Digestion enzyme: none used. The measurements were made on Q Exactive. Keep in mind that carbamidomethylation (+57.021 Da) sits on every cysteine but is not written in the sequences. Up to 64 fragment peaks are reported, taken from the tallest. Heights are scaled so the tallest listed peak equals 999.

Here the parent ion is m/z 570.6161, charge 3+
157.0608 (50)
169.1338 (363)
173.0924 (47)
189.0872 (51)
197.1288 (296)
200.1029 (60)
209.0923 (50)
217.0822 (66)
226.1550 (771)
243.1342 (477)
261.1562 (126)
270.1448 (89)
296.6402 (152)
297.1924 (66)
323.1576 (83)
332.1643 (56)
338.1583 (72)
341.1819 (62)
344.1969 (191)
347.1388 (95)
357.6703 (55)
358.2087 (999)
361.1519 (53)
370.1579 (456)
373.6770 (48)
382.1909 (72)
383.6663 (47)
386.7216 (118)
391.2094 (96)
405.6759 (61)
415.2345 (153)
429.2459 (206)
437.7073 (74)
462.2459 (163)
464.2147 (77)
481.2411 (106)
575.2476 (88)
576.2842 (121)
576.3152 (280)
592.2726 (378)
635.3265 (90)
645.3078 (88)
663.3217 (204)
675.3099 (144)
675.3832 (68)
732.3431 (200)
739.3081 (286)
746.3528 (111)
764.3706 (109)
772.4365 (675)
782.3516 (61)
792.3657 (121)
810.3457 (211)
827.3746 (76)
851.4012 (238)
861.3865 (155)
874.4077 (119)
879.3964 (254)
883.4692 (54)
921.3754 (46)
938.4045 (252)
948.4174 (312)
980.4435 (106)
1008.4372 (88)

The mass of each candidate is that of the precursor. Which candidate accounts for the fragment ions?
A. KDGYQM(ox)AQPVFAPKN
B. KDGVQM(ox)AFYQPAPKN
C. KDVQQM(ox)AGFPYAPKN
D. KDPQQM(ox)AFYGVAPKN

A, i.e. KDGYQM(ox)AQPVFAPKN. The counts of b and y ions that match are 15 for A, 7 for B, 7 for C and 4 for D.

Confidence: 99%
Ion assignments: internal PV-CO 169.13, internal PV 197.13, internal AQ 200.10, internal PK 226.16, y2 261.16, b5++ 296.64, internal APK 297.19, y3-NH3 341.18, internal PVF 344.20, internal QM(ox)A 347.14, y3 358.21, b6-H2O++ 361.15, b6++ 370.16, y7++ 386.72, b7++ 405.68, internal PVFA 415.23, y4 429.25, b4 464.21, b5-NH3 575.25, y5 576.32, b5 592.27, b6-CH4SO 675.31, y6 675.38, b6 739.31, b7-CH4SO 746.35, y7 772.44, a7 782.35, b7 810.35, b8-CH4SO 874.41, y8-NH3 883.47, b8-NH3 921.38, b8 938.40